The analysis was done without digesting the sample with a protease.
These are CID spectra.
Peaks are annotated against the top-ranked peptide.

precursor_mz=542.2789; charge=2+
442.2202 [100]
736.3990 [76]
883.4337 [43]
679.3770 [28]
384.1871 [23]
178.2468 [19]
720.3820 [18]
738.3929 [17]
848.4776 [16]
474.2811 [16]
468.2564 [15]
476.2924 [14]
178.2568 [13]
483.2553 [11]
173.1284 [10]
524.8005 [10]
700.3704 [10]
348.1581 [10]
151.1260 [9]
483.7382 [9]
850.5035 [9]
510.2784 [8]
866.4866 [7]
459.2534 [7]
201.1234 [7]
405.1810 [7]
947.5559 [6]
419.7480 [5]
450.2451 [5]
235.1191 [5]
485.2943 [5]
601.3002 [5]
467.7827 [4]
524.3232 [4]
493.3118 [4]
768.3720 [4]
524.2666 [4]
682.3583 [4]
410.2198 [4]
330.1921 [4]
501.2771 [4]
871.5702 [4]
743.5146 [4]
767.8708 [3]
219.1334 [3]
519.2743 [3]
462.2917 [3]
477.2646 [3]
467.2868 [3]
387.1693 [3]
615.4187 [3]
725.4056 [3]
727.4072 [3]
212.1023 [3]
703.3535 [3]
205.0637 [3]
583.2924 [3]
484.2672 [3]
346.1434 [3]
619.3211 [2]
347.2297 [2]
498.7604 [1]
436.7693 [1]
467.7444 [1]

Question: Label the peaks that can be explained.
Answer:
  384.1871 y3
  483.2553 y4
  679.3770 y6
  736.3990 y7
  883.4337 y8
  442.2202 y8²⁺
  498.7604 y9²⁺
  201.1234 b2
  348.1581 b3
  405.1810 b4
  601.3002 b6
  700.3704 b7
  483.7382 b9²⁺
  410.2198 y8-CH4SO²⁺
  387.1693 b4-H2O
  583.2924 b6-H2O
  682.3583 b7-H2O
  173.1284 a2
  510.2784 precursor-CH4SO²⁺
  205.0637 internal M[Oxidation]G

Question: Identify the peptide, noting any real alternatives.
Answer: {"SLM[Oxidation]GPVVHEV": "99%"}
Another precursor seems to contribute: HPIYNIKSL/2 at m/z 542.81, with y2 219.1334, b2 235.1191, y3 347.2297, b6 738.3929, y7 850.5035, b7 866.4866, y8 947.5559